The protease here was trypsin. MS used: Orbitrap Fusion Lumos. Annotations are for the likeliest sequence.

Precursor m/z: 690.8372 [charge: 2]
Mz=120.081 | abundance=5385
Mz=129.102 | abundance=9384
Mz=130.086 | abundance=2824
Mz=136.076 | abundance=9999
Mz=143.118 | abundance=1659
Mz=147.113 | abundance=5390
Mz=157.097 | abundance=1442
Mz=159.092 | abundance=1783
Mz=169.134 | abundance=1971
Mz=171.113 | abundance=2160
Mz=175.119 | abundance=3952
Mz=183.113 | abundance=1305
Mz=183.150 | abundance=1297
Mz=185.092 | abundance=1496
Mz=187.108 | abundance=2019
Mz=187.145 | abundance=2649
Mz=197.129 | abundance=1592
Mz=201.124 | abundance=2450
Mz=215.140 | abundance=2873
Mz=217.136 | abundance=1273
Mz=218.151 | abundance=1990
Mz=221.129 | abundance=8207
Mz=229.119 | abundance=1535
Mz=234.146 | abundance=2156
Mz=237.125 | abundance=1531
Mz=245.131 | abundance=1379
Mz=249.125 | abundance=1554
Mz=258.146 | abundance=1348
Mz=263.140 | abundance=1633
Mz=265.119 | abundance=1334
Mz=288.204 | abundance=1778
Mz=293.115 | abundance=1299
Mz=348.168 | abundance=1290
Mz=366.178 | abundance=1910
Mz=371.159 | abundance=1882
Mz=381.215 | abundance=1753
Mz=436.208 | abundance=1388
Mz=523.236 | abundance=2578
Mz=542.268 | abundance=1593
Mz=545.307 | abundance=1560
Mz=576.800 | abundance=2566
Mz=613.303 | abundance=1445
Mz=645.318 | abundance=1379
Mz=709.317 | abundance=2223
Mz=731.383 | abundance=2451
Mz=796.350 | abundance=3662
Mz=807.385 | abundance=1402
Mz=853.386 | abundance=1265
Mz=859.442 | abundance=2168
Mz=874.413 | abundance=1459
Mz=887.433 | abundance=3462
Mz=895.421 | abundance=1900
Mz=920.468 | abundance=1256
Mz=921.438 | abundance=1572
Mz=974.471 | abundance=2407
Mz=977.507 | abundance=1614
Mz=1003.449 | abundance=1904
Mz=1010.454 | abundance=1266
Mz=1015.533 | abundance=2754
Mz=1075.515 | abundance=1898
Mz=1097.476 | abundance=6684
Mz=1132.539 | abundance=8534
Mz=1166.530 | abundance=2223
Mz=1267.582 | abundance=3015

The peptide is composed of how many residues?
Its length is 13 residues.

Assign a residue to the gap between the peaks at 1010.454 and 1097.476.
The gap comes to 87.022. The residue that fits is serine (S), residue mass 87.032.

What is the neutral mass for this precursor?
1379.660 Da, i.e. (m/z − 1.00728) × 2.

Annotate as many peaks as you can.
y1+ (147.113), y2+ (234.146), y4+ (436.208), y5+ (523.236), y6+ (709.317), y7+ (796.350), y8+ (895.421), y9+ (1010.454), y10+ (1097.476), y12+ (1267.582), b2+ (171.113), y1-H2O+ (129.102), y1-NH3+ (130.086), a2+ (143.118), int. GIS (258.146), imm W (159.092)

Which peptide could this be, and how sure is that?
LGISDVSWSSDSK
Confidence: 99%

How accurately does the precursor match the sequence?
Calculated m/z: 690.8357; error: +2.2 ppm.

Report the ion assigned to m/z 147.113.
The ion y1+ accounts for m/z 147.113: the last residue (K), charge 1+.

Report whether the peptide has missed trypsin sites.
None were missed.

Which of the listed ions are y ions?
y1, y2, y4, y5, y6, y7, y8, y9, y10 and y12.